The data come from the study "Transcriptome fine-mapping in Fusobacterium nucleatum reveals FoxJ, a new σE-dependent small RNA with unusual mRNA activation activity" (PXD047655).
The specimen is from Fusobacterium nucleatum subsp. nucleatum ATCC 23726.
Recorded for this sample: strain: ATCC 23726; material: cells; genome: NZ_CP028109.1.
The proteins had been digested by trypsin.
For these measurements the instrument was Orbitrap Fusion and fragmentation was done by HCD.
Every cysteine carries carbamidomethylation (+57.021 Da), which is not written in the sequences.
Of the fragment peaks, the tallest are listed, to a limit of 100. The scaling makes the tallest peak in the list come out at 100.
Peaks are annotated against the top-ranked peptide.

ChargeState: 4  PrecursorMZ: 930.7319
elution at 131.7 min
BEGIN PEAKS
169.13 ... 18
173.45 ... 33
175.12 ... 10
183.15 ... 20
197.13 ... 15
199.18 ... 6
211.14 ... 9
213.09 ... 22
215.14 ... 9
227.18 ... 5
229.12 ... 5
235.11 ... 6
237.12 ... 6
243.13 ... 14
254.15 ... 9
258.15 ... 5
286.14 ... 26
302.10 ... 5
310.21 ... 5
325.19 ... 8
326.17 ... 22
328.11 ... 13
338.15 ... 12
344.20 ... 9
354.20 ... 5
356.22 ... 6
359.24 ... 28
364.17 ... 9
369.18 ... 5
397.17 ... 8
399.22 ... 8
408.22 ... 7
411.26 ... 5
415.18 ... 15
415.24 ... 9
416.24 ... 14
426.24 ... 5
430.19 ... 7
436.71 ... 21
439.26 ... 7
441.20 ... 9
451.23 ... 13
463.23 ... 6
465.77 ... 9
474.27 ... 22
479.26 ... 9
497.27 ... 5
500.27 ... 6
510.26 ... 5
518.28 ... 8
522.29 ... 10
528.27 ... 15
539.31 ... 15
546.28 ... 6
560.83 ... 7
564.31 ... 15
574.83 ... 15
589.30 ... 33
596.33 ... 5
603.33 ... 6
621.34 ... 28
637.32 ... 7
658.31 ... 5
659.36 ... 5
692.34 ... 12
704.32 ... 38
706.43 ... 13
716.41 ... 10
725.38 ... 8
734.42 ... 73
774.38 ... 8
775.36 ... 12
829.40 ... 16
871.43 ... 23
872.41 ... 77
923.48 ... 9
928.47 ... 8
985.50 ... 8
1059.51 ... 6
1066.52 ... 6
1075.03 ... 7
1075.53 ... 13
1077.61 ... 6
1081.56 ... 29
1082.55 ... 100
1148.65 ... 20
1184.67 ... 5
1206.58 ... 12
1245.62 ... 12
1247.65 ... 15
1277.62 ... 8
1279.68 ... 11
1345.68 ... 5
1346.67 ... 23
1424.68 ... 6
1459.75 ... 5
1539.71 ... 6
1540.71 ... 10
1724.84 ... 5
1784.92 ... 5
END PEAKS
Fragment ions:
mz,ion
175.12,y1
359.24,y3
474.27,y4
589.30,y5
774.38,y7
871.43,y8
1081.56,y10
1345.68,y12
338.15,b3
451.23,b4
564.31,b5
621.34,b6
734.42,b7
416.24,b8²⁺
465.77,b9²⁺
1077.61,b10
539.31,b10²⁺
1148.65,b11
574.83,b11²⁺
1279.68,b12
1075.03,b20²⁺
603.33,b6-H2O
716.41,b7-H2O
1066.52,b20-NH3²⁺
706.43,a7
302.10,internal-DDA
310.21,internal-IPV
326.17,internal-PDL
328.11,internal-DPD
344.20,internal-PVF
415.18,internal-DDAI
415.24,internal-PVFA
430.19,internal-DTNV
439.26,internal-PDLI
441.20,internal-DPDL
546.28,internal-PVFAM
659.36,internal-PVFAMI
1075.53,b20²⁺ isotope
Matches: {"EAHLLGIPVFAMIDTNVDPDLITYPIPANDDAIR": "99%"}
Modifications: none; Mass error: +1.8 ppm; Source protein: Small ribosomal subunit protein uS2 (rpsB, Q8RIH7); Position in protein: 176-209; Observed mass: 3718.898 Da